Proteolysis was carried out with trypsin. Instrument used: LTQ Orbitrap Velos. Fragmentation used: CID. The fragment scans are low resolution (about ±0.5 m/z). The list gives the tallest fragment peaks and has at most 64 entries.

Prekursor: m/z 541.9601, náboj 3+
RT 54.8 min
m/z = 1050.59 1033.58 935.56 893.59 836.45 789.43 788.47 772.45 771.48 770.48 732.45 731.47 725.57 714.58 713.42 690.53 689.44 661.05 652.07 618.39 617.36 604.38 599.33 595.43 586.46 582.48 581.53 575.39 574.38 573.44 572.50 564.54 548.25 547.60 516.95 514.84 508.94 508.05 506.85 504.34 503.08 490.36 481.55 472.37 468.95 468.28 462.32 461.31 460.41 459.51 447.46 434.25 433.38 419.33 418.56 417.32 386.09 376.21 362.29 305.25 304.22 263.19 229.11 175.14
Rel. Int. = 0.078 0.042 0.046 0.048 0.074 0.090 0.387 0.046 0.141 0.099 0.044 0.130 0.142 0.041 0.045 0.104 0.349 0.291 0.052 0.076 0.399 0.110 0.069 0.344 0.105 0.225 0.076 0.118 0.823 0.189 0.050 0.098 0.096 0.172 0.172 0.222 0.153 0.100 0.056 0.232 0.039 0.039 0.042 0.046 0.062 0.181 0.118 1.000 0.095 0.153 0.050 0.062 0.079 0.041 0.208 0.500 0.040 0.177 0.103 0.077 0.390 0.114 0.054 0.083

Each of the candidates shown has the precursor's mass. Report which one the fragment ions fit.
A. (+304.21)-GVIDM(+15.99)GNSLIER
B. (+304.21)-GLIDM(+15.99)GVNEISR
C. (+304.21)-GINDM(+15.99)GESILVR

A, which is (+304.21)-GVIDM(+15.99)GNSLIER. Count the b and y ions that match: 16 for A, 6 for B and 4 for C.

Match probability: 99%
Assignments:
- 461.31: b2
- 574.38: b3
- 417.32: y3
- 617.36: y5
- 304.22: y2
- 788.47: y7
- 689.44: b4
- 595.43: b9-18^2+
- 661.05: b10^2+
- 504.34: b7^2+
- 582.48: y10^2+
- 573.44: y10-18^2+
- 468.28: y8^2+
- 516.95: y9-18^2+
- 725.57: b11^2+
- 731.47: y6
- 462.32: b2 isotope
- 575.39: b3 isotope
- 604.38: b9^2+
- 690.53: b4 isotope
- 362.29: b1
- 770.48: y7-18
- 548.25: b8^2+
- 789.43: y7 isotope
- 175.14: y1
- 433.38: a2
- 1050.59: y9
- 618.39: y5 isotope
- 836.45: b5
- 599.33: y5-18
- 652.07: b10-18^2+
- 447.46: b6^2+
- 893.59: b6
- 935.56: y8
- 713.42: y6-18
- 732.45: y6 isotope